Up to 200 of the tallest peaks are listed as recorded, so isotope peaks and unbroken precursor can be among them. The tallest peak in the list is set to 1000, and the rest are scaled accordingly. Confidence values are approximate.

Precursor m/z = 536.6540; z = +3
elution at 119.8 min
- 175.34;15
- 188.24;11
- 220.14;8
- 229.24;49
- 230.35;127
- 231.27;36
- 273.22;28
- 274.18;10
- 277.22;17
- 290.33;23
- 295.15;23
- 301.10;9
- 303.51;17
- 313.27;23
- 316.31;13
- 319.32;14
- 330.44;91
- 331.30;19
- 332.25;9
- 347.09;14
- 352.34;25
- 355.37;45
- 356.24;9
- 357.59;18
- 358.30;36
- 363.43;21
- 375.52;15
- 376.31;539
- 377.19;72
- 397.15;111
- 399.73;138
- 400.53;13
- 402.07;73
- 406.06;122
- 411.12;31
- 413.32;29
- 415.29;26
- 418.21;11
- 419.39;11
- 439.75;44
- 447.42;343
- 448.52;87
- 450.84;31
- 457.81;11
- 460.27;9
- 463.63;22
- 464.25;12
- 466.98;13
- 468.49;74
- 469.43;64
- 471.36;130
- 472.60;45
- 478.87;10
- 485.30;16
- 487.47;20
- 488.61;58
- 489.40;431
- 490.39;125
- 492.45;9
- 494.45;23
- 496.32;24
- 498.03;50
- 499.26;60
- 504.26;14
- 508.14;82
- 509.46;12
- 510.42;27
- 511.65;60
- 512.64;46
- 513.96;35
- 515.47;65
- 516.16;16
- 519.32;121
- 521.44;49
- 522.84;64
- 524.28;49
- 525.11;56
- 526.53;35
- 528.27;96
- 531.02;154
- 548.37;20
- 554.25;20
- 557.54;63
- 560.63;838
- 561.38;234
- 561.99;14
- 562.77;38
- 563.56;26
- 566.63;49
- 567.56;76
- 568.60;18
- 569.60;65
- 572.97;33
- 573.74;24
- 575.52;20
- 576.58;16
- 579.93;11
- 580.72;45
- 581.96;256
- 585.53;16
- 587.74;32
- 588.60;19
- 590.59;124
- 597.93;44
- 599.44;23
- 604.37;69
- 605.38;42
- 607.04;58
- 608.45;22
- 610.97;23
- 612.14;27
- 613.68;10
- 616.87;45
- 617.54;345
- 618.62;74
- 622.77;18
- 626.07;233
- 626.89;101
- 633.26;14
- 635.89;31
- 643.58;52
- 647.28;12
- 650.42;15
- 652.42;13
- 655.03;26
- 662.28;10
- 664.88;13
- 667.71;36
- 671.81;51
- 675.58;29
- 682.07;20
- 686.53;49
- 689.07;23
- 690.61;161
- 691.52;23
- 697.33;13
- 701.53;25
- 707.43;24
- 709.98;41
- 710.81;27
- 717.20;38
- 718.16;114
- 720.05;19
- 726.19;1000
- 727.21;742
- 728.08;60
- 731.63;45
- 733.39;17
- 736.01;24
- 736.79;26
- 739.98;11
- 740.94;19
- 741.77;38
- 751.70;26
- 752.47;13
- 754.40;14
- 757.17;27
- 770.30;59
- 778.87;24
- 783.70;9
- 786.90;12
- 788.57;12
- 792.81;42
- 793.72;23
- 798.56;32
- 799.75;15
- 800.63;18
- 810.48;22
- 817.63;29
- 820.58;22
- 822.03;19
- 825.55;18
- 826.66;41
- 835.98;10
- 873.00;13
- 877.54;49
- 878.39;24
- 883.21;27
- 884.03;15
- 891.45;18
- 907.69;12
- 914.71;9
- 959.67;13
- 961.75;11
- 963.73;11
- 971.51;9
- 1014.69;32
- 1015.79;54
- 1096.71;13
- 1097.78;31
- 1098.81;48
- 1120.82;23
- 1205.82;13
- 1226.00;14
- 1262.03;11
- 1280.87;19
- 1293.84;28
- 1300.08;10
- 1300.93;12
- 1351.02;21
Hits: unidentified
Observed mass: 1606.940 Da

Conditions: Organism(s): Mus musculus. The sample: strain: Diversity Outbred; material: heart; mixed in run: 10 mice of ages 6, 12 and 18 months, both sexes. Enzymatic digestion was performed using trypsin. Run on Orbitrap Fusion, fragmented with CID. MS2 resolution: low (0.5 m/z tolerance).